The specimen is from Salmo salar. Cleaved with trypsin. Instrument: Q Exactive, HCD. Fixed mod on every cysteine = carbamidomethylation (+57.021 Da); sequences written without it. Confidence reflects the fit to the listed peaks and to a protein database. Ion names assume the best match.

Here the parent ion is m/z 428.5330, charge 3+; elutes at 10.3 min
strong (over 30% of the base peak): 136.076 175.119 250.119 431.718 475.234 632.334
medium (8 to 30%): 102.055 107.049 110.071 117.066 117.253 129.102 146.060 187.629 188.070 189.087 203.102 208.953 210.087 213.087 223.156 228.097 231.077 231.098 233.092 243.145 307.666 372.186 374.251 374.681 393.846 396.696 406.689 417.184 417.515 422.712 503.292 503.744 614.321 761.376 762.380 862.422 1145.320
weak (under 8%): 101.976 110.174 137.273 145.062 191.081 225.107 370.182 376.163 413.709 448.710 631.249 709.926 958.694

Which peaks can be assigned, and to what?
175.12 -> y1 +R, 374.25 -> y3 +AK, 187.63 -> y3++, 503.29 -> y4 +E, 632.33 -> y5 +E, 761.38 -> y6 +E, 862.42 -> y7 +T, 431.72 -> y7++, 475.23 -> y8++ +S, 503.74 -> y9++ +G, 243.15 -> y4-H2O++, 614.32 -> y5-H2O, 307.67 -> y5-H2O++, 372.19 -> y6-H2O++, 422.71 -> y7-H2O++, 250.12 -> a2, 117.07 -> internal GS-CO, 145.06 -> internal GS, 189.09 -> internal ST, 203.10 -> internal TE-CO, 213.09 -> internal TE-H2O, 231.10 -> internal TE, 102.06 -> Imm-E, 136.08 -> Imm-Y

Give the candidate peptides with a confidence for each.
NYGSTEEEAKR
Assignment confidence: confident
Also possible: -

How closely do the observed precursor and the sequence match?
Against the calculated m/z of 428.5336, the error is -1.4 ppm.

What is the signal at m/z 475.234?
Ion: y8++. m/z: 475.234. Corresponds to the last 8 residues (STEEEAKR), charge 2+.